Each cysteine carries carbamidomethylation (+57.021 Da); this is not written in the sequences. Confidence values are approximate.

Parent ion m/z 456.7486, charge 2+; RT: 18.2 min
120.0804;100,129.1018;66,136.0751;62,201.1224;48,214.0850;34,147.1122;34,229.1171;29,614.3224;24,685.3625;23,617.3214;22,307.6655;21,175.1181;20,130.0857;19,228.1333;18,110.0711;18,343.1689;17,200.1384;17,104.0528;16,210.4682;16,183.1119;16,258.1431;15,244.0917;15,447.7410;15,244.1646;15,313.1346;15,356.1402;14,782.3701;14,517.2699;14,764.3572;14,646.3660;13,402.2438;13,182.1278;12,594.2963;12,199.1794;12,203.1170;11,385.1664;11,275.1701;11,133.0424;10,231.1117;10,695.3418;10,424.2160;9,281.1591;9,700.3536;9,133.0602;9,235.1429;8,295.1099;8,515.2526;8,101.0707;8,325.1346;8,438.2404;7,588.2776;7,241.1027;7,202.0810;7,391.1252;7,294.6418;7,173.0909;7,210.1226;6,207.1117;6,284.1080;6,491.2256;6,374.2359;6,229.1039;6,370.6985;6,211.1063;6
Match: QVAPDLNR, confident
Modifications: none; Formula: C38H65N13O13; Calculated mass: 911.4825 Da; Explained intensity: 19%; Cleavages seen: 5 of 7; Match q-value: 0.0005; Protein match: Titin-like isoform X3 (LOC116288075, A0A6P8HDK5); Protein positions: 1297-1304; Order not fixed by the main ion series: Q1-V2, L6-N7
Labelled peaks:
y5 614.3224
y6 685.3625
y5^2 307.6655
y1 175.1181
b2 228.1333
a2 200.1384
parent-18^2 447.7410
y4 517.2699
y3 402.2438
b3-18 281.1591
a1 101.0707
b2-18 210.1226
b2-17 211.1063

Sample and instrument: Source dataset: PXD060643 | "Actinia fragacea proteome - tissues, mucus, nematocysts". In terms of species, the sample is from Actinia fragacea. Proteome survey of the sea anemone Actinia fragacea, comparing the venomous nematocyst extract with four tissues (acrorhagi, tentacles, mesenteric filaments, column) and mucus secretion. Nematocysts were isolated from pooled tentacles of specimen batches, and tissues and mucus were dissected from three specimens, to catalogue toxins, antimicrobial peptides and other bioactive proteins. Protease for the digest: trypsin. Run on Q Exactive HF.